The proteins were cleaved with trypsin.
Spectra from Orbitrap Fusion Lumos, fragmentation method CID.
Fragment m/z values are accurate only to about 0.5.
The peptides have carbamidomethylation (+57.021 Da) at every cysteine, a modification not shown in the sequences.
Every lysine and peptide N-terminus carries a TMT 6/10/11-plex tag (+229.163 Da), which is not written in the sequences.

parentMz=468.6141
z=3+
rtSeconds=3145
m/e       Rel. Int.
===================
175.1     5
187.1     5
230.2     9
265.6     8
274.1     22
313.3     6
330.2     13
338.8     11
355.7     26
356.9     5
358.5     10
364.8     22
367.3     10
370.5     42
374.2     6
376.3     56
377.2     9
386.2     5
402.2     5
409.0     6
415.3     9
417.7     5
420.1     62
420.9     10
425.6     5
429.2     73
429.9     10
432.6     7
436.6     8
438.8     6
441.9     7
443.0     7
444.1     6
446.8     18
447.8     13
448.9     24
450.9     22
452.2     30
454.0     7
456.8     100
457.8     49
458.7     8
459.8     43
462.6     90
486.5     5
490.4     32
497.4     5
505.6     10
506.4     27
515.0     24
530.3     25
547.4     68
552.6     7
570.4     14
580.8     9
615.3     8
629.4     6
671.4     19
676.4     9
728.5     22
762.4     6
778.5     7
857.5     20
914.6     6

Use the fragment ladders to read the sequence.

The precursor sits at m/z 468.6141 with charge 3+, so the neutral mass is 1402.820 Da.

The y series goes from the C-terminus, and its starting value is water plus a proton (19.018):
y1 376.3: +357.3 = K(+229.16)
y2 490.4: +114.1 = N
y3 547.4: +57.0 = G
y4 676.4: +129.0 = E
The gap from the last y ion to the whole peptide (MH+) is 727.4, which corresponds to an unread stretch

Starting from a proton (1.007), the b series reads from the N-terminus:
b ion 570.4: +569.4 = an unread stretch
b ion 671.4: +101.0 = T
b ion 728.5: +57.1 = G
b ion 857.5: +129.0 = E
b ion 914.6: +57.1 = G
Step from the last b ion to MH+ less water: 471.2 = a gap that may be K(+229.16) + N (this step gives no order)

These steps get as far as <569.4>TGEGNK, leaving the gaps open.

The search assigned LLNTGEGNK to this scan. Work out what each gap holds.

Gap 569.4 -> [TMT6plex]-LLN (569.374)
Calculated mass 1402.819 Da; observed 1402.820 Da.

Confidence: 99%
Matched peaks: 274.1 [y(3)^2] | 338.8 [y(4)^2] | 355.7 [b(5)-H2O^2] | 364.8 [b(5)^2] | 367.3 [y(5)^2] | 376.3 [y(1)] | 377.2 [y(1) 13C] | 417.7 [y(6)^2] | 429.2 [b(6)^2] | 448.9 [b(7)-H2O^2] | 462.6 [parent-H2O^3] | 490.4 [y(2)] | 515.0 [b(8)^2] | 530.3 [y(3)-NH3] | 547.4 [y(3)] | 570.4 [b(3)] | 671.4 [b(4)] | 676.4 [y(4)] | 728.5 [b(5)] | 857.5 [b(6)] | 914.6 [b(7)]